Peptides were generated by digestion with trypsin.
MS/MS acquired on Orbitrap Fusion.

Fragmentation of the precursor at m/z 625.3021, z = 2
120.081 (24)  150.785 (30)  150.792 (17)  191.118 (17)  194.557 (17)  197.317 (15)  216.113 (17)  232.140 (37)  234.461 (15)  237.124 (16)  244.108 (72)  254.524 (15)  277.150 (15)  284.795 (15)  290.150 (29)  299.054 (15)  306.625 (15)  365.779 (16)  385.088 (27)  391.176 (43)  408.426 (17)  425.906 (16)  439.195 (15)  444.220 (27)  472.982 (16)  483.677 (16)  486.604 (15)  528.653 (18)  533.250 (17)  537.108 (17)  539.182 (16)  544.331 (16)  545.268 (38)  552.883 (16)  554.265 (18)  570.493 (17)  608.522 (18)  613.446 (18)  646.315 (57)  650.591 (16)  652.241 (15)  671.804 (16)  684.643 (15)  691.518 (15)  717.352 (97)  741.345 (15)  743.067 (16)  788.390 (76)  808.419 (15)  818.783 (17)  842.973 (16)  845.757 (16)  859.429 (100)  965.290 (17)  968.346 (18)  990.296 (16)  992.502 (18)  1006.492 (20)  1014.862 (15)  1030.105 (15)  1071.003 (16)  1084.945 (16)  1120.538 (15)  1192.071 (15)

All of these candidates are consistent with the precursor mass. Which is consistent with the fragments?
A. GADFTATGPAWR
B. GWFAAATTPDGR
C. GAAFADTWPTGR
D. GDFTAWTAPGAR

Best fit: B
Matches (b and y ions) = 2 for A, 11 for B, 1 for C and 0 for D.

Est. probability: 0.99
Matched peaks: 120.08 (imm. F); 216.11 (a2+); 232.14 (y2+); 244.11 (b2+); 290.15 (internal FAA); 391.18 (b3+); 444.22 (y4+); 533.25 (b5+); 545.27 (y5+); 646.32 (y6+); 717.35 (y7+); 788.39 (y8+); 859.43 (y9+); 1006.49 (y10+)